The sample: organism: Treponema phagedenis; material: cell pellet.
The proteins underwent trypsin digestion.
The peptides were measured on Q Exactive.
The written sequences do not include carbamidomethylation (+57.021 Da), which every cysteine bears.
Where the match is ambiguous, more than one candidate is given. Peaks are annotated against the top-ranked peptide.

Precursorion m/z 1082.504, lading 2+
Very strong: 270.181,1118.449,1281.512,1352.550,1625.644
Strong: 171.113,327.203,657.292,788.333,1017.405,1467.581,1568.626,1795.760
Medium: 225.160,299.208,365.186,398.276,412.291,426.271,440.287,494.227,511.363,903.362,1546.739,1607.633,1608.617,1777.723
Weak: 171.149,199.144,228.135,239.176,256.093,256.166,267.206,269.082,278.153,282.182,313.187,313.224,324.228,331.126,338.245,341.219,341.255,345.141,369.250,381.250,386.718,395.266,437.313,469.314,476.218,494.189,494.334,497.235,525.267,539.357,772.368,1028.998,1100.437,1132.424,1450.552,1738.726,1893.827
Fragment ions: 278.153 y2 +MK, 365.186 y3 +S, 494.227 y4 +E, 657.292 y5 +Y, 788.333 y6 +M, 903.362 y7 +D, 1017.405 y8 +N, 1118.449 y9 +T, 1281.512 y10 +Y, 1352.550 y11 +A, 1467.581 y12 +D, 1568.626 y13 +T, 1625.644 y14 +G, 1738.726 y15 +L, 1795.760 y16 +G, 171.113 b2 +GI, 270.181 b3 +V, 369.250 b4 +V, 426.271 b5 +G, 539.357 b6 +L, 476.218 y4-18, 1100.437 y9-18, 1450.552 y12-17, 1607.633 y14-18, 1608.617 y14-17, 341.255 a4, 398.276 a5, 511.363 a6, 171.149 int. VV-28, 199.144 int. VV, 228.135 int. GLG, 256.166 int. VVG, 327.203 int. VGLG, 331.126 int. TND, 345.141 int. GTDA, 494.189 int. YTND
Shortlist:
1) GIVVGLGTDAYTNDMYESMK (99%)
Chemical formula: C93H146N22O33S2
Theoretical neutral mass: 2162.9864 Da
Explained intensity: 81%
Source protein: Aminohydrolase SsnA (ssnA, A0A0B7GW06)
Observed mass: 2162.993 Da
Order not fixed by the main ion series: G1-I2, M19-K20